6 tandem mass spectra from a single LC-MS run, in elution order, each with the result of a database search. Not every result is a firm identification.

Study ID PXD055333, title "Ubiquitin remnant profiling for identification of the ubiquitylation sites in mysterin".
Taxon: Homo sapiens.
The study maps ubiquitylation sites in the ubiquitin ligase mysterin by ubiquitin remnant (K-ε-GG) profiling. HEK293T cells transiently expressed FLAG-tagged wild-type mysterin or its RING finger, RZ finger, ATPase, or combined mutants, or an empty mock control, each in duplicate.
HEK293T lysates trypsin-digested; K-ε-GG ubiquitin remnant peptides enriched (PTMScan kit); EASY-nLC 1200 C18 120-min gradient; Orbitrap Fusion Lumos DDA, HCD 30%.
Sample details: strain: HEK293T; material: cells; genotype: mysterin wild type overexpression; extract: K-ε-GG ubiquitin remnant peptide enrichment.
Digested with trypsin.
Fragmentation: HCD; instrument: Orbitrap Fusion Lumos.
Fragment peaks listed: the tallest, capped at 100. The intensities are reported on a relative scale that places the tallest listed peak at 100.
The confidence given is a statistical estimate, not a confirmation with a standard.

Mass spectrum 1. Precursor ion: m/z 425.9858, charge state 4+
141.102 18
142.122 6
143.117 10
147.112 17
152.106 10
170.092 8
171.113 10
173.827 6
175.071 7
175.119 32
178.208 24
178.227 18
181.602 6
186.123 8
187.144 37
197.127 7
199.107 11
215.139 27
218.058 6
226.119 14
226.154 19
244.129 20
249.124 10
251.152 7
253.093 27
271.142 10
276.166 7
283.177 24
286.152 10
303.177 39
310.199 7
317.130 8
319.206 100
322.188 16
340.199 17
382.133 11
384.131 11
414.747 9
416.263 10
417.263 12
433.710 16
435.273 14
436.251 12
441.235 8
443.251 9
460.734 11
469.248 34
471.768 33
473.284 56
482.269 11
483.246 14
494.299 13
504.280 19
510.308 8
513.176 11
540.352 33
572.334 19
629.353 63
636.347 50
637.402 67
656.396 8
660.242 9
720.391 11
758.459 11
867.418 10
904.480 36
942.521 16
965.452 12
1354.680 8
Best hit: K(gg)PTLDKPSPETFVK
Estimated probability: 65%
Could also be: KPTLDK(gg)PSPETFVK (20%)
Neutral mass: 1699.914 Da
Fragment assignments, taking the likeliest candidate:
y1 147.11
y3++ 197.13
b2-H2O 322.19
b2 340.20
b8-H2O++ 482.27
y4 494.30
y6 720.39
y8 904.48

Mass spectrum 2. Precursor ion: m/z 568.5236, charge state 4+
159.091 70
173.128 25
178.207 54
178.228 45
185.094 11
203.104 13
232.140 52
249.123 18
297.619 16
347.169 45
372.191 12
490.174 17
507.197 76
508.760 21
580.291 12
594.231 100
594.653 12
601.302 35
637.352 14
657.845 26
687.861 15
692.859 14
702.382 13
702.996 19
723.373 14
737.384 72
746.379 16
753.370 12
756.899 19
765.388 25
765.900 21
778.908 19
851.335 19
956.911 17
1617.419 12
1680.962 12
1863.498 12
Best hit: EFLAHSAK(gg)VHSVAWSC(cam)DGR
Estimated probability: 90%
PTMs: a diglycine remnant of ubiquitin on K8 and carbamidomethylation on C16
Chemical formula: C98H147N31O30S
Theoretical neutral mass: 2270.0651 Da
Explained intensity: 49%
Neutral mass: 2270.065 Da
Fragment assignments:
immonium W 159.09
y2 232.14
a2 249.12
y5++ 297.62
y3 347.17
b3-H2O 372.19
y4-NH3 490.17
y4 507.20
b5-H2O 580.29
y5 594.23
b13-H2O++ 737.38

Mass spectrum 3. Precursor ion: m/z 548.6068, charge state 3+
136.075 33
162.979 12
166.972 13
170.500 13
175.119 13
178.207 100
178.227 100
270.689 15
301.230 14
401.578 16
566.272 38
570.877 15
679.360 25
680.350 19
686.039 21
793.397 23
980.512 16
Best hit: HDGK(gg)LWNLNNYR
Estimated probability: 90%
PTMs: a diglycine remnant of ubiquitin on K4
Chemical formula: C72H106N24O21
Theoretical neutral mass: 1642.7964 Da
Explained intensity: 27%
Neutral mass: 1642.799 Da
Fragment assignments:
immonium Y 136.08
y1 175.12
y4 566.27
y5 679.36
y6 793.40

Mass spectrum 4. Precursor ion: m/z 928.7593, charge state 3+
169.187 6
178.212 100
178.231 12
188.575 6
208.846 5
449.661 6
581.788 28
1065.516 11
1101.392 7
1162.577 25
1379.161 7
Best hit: ISQEDGDEQPQFTFPPDEFTSK(gg)K
Estimated probability: 50%
Could also be: ISQEDGDEQPQFTFPPDEFTSKK(gg) (5%)
Neutral mass: 2783.256 Da
Fragment assignments, taking the likeliest candidate:
y9++ 581.79
y8 1065.52
y9 1162.58

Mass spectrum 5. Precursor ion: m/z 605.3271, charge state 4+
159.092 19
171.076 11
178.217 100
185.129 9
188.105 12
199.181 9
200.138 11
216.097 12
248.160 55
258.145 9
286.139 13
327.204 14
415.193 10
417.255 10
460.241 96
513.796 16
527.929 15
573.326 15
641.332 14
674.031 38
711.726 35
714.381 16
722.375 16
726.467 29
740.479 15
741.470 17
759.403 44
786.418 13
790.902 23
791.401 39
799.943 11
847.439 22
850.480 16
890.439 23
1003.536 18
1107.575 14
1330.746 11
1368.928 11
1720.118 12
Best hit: DGIIVNIIHNTSDYHPK(gg)VLR
Estimated probability: 90%
PTMs: a diglycine remnant of ubiquitin on K17
Chemical formula: C107H172N32O32
Theoretical neutral mass: 2417.2815 Da
Explained intensity: 29%
Neutral mass: 2417.279 Da
Fragment assignments:
a3 258.15
b3 286.14
int IVN 327.20
y7++ 513.80
y16+++ 674.03
y17+++ 711.73
y11++ 722.38
y5 726.47
y12++ 790.90
y12++ 13C 791.40
y13++ 847.44

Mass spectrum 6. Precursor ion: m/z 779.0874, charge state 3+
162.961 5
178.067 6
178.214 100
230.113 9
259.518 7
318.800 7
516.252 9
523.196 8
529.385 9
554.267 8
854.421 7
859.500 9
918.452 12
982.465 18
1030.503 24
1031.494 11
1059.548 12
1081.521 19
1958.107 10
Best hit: ATFLK(gg)LAGPQLVQM(ox)FIGDGAK
Estimated probability: 90%
PTMs: a diglycine remnant of ubiquitin on K5 and oxidation on M14
Chemical formula: C106H171N27O30S
Theoretical neutral mass: 2334.2406 Da
Explained intensity: 23%
Neutral mass: 2334.240 Da
Fragment assignments:
y8 854.42
b7 859.50
y9 982.47
b19++ 1059.55
y10 1081.52